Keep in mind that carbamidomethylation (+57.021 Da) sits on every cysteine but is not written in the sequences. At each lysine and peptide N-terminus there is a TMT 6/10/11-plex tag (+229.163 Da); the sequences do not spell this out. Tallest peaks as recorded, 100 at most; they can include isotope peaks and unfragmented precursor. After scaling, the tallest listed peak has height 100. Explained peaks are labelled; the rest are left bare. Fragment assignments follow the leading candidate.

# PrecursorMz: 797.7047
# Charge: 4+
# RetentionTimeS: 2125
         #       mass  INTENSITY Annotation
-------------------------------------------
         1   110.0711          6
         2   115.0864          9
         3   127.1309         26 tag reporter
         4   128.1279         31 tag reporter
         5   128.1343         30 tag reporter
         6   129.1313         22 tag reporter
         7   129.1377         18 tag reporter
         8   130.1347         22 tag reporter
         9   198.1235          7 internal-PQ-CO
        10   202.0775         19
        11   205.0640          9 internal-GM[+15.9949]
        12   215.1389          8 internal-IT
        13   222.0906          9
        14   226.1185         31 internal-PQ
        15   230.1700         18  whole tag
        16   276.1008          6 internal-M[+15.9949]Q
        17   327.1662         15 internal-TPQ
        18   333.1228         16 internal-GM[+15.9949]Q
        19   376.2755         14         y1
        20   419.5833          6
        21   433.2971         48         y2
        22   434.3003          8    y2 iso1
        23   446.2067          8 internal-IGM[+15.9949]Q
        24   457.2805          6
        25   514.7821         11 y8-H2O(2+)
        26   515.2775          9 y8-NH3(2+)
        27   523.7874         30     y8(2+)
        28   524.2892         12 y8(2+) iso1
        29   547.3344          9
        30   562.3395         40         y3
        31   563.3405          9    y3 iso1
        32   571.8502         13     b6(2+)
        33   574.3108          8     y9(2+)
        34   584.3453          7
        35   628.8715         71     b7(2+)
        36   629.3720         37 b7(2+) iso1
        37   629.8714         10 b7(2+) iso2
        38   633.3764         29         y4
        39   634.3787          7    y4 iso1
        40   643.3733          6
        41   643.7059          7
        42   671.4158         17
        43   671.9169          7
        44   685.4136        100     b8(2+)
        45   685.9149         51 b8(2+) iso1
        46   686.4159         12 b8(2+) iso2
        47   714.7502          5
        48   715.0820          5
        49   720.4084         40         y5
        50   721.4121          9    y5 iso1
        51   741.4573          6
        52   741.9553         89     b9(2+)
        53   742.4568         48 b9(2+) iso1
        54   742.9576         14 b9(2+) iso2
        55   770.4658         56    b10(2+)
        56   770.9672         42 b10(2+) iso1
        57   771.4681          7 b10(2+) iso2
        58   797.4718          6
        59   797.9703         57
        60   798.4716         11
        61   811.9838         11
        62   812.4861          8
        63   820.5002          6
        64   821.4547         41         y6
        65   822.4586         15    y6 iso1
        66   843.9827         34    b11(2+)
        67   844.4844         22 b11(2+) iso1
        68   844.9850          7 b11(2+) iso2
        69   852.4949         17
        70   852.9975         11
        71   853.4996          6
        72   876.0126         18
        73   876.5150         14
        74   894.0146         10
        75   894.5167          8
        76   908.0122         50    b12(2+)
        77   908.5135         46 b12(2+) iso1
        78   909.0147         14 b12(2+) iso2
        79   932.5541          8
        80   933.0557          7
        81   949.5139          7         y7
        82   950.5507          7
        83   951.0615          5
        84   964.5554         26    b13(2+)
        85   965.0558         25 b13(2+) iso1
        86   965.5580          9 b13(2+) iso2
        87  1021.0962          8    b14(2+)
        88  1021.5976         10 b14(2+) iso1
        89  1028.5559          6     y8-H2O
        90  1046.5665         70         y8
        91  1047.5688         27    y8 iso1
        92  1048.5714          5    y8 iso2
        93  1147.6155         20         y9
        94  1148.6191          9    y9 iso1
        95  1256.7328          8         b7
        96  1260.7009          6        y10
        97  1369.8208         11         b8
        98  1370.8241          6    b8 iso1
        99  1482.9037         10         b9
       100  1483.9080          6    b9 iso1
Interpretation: LKENAQNIIGM[+15.9949]QLITPQTSAEGK, probability 0.99
Modified residues: oxidation on M11 | Elemental formula: C130[13C]12H242N33[15N]3O43S | Bond coverage: 17 of 22 | From protein: Succinate--CoA ligase [ADP-forming] subunit beta (sucC, A0A411DKH7) | Protein positions: 73-95 | Neutral mass: 3186.790 Da | Order not shown by the fragments: L1-Q6

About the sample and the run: In terms of species, the sample is from Chryseobacterium sp. P567. Conditions of this sample: strain: WX1; material: cells; time: 24 h; medium: doxycycline degradation medium. Proteolysis was carried out with trypsin. MS/MS on Orbitrap Exploris 480, fragmentation by HCD.